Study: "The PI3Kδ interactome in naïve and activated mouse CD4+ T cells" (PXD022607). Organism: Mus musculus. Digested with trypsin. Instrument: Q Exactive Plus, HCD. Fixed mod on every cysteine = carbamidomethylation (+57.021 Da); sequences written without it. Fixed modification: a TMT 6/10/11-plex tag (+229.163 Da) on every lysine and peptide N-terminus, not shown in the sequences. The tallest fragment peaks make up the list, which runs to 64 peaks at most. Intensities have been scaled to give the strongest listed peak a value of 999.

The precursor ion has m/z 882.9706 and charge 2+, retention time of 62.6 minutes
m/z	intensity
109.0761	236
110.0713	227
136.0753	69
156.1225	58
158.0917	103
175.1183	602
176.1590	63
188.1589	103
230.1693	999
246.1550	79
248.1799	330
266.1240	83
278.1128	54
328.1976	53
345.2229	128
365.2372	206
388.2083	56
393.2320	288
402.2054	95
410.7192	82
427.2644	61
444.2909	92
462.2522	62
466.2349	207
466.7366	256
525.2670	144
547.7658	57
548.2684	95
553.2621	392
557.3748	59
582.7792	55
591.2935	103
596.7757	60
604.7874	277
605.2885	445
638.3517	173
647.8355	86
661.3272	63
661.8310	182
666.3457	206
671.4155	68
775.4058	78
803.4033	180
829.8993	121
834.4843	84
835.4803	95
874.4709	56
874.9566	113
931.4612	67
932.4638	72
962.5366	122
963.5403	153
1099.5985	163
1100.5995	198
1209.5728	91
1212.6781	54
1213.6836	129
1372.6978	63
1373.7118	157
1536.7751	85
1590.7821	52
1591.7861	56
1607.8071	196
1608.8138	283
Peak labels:
175.1183,y1 +R
345.2229,y3 +GL
444.2909,y4 +V
557.3748,y5 +I
671.4155,y6 +N
834.4843,y7 +Y
962.5366,y8 +Q
1099.5985,y9 +H
1212.6781,y10 +L
1372.6978,y11 +C
393.2320,b1 +Y
553.2621,b2 +C
666.3457,b3 +L
803.4033,b4 +H
931.4612,b5 +Q
547.7658,b6(2+) +Y
604.7874,b7(2+) +N
661.3272,b8(2+) +I
158.0917,y1-17
328.1976,y3-17
427.2644,y4-17
365.2372,a1
525.2670,a2
638.3517,a3
775.4058,a4
266.1240,int. HQ
278.1128,int. YN
110.0713,immonium H
136.0753,immonium Y
230.1693,intact tag
932.4638,b5 M+1
1100.5995,y9 M+1
Peptide matches: {"YCLHQYNIVGLR": 0.99}
Modified residues: only the fixed ones | Formula: C77[13C]4H126N21[15N]O20S | Monoisotopic mass: 1763.9344 Da | Precursor error: -4.4 ppm | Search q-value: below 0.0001 | Source protein: Methylcrotonoyl-CoA carboxylase subunit alpha, mitochondrial (Mccc1, Q99MR8) | Neutral mass: 1763.927 Da | Residues the ladder does not order: G10-L11